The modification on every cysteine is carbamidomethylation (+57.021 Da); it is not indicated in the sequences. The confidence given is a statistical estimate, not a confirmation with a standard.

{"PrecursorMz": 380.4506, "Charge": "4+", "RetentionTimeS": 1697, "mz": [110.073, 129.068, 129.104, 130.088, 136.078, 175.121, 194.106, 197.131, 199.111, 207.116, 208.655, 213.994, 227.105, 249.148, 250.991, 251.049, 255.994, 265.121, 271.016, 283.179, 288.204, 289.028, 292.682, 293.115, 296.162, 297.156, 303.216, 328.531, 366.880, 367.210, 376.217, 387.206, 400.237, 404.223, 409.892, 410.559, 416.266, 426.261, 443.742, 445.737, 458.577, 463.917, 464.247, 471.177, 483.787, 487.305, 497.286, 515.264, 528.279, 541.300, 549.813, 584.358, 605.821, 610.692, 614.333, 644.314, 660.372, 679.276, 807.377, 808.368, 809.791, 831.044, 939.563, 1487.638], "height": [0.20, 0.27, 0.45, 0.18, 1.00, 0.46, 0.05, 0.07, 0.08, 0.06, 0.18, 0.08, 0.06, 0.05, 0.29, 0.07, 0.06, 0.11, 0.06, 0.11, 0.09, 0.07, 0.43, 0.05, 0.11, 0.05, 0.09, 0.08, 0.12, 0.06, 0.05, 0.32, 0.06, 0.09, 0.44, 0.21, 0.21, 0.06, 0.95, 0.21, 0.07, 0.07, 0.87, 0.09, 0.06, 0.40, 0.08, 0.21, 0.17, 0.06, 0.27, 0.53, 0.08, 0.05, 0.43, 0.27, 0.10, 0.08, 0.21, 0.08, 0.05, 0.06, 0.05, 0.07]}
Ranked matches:
  GAYQ[+0.9840]DRDKPAQIR | 99%
Modifications: deamidation on Q4; Molecular formula: C64H103N21O22; Mass error: +9.6 ppm; Observed mass: 1517.773 Da; Order not fixed by the main ion series: G1-A2, R6-K8
Peak identities:
m/z 129.068: b2
m/z 136.078: Imm-Y
m/z 175.121: y1
m/z 265.121: int(YQ[+0.9840]-CO)
m/z 288.204: y2
m/z 292.682: y5++
m/z 293.115: int(YQ[+0.9840])
m/z 328.531: y8+++
m/z 366.880: y9+++
m/z 400.237: int(RDK)
m/z 409.892: y10+++
m/z 416.266: y3
m/z 464.247: y11+++
m/z 483.787: y8-NH3++
m/z 487.305: y4
m/z 497.286: int(RDKP)
m/z 515.264: int(DRDK)
m/z 541.300: y9-NH3++
m/z 549.813: y9++
m/z 584.358: y5
m/z 605.821: y10-NH3++
m/z 614.333: y10++

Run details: The sample was obtained from Homo sapiens. Protease used: trypsin. Fragmentation: HCD.